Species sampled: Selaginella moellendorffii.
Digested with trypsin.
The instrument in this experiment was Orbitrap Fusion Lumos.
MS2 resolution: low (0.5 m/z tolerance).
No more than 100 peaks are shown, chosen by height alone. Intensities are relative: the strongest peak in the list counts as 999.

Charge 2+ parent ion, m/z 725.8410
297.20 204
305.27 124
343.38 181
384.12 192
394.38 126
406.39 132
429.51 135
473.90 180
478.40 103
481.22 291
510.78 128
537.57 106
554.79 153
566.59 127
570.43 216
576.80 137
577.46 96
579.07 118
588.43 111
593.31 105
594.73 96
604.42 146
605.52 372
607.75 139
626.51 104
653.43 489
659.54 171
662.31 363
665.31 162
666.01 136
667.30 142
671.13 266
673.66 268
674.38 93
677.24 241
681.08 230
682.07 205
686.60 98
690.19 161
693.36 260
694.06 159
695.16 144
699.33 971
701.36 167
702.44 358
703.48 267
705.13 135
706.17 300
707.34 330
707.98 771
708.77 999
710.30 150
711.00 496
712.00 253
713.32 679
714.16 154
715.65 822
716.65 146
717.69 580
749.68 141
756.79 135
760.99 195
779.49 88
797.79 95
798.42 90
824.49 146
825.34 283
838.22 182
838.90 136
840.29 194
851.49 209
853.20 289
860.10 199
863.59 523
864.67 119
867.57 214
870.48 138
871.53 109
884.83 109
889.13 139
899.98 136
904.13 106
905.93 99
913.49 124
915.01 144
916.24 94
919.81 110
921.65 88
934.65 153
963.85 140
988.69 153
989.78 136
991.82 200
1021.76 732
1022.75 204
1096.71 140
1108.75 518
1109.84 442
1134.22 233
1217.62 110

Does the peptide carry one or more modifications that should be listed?
No modification to report.

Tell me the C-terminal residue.
Lysine (K).

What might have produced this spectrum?
- ENVSSANSGQATSAK (0.99)

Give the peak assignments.
305.27: y(3) +SAK
406.39: y(4) +T
605.52: y(6) +QA
662.31: y(7) +G
749.68: y(8) +S
863.59: y(9) +N
934.65: y(10) +A
1021.76: y(11) +S
1108.75: y(12) +S
343.38: b(3) +ENV
588.43: b(6) +SSA
702.44: b(7) +N
570.43: b(6)-H2O
864.67: y(9) iso1
1022.75: y(11) iso1
1109.84: y(12) iso1

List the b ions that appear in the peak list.
b3, b6 and b7.

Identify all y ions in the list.
y3, y4, y6, y7, y8, y9, y10, y11 and y12.

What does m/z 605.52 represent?
Peak m/z 605.52 -> y(6): the last 6 residues (QATSAK), charge 1+.

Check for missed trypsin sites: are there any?
None present.